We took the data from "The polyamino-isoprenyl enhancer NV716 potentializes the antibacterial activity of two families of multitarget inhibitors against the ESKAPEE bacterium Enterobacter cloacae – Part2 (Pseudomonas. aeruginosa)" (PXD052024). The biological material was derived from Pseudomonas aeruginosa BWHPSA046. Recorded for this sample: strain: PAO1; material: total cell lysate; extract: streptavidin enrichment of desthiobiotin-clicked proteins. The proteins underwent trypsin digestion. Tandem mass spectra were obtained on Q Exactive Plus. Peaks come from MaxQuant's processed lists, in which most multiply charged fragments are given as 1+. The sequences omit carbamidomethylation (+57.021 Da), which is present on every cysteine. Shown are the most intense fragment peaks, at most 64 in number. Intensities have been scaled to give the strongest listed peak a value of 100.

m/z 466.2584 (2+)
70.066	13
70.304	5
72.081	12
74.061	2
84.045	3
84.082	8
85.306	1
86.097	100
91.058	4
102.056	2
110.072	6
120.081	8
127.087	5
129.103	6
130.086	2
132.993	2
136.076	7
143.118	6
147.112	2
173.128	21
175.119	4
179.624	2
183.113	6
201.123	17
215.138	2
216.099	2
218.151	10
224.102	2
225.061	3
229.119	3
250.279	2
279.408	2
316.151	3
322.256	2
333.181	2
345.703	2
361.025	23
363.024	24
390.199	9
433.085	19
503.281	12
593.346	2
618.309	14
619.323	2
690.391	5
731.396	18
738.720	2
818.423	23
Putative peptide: LSLDIGDAK, high, 99%
PTMs: none; Molecular formula: C40H70N10O15; Calculated monoisotopic mass: 930.5022 Da; Error: +0.0 ppm; Matched intensity: 59%; Bond coverage: 8 of 8; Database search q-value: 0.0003; Protein match: Methionine--tRNA ligase (metG, Q9HYC7); Protein positions: 601-609; Organism: Pseudomonas aeruginosa
Ion assignments: imm. L/I 86.097; y8 818.423; a2 173.128; y7 731.396; b2 201.123; y6 618.309; y5 503.281; y2 218.151; y4 390.199; imm. K-NH3 84.082; y1-H2O 129.103; b2-H2O 183.113; y3-NH3 316.151; int. LD 229.119; y1 147.112; y1-NH3 130.086; y3 333.181